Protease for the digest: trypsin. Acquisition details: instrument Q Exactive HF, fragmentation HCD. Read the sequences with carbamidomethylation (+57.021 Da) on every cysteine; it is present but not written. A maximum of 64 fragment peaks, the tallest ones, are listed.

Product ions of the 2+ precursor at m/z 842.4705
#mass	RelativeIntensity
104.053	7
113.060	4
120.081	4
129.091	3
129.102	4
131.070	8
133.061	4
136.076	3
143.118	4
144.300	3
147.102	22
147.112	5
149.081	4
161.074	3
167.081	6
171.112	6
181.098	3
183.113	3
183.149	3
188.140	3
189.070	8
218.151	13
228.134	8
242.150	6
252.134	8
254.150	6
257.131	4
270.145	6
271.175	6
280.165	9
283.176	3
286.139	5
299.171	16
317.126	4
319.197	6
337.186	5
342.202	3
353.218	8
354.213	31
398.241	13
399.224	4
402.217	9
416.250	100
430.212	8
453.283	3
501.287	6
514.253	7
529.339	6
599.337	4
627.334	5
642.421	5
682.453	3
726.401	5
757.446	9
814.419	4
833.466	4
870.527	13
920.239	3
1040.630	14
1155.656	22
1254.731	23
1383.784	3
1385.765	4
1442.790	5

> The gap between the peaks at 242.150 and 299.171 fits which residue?
The step is 57.021; glycine (G) has residue mass 57.021 and matches it.

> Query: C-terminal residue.
Residue: lysine (K).

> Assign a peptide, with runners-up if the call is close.
- AGLGMVDGILDLIPTAK, 99%

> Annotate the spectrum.
104.053: imm M, 129.102: y_1-H2O, 143.118: int(GL-CO), 147.112: y_1, 161.074: int(GM-CO), 171.112: int(GL), 189.070: int(GM), 218.151: y_2, 228.134: int(GLG), 242.150: b_3, 252.134: int(PTA-H2O), 270.145: int(PTA), 271.175: a_4, 286.139: int(DGI), 299.171: b_4, 319.197: y_3, 342.202: int(ILD), 398.241: y_4-H2O, 399.224: y_4-NH3, 402.217: a_5, 416.250: y_4, 430.212: b_5, 529.339: y_5, 642.421: y_6, 757.446: y_7, 814.419: b_9, 833.466: precursor-H2O²⁺, 870.527: y_8, 1040.630: y_10, 1155.656: y_11, 1254.731: y_12, 1385.765: y_13, 1442.790: y_14

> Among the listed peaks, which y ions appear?
y1, y2, y3, y4, y5, y6, y7, y8, y10, y11, y12, y13 and y14.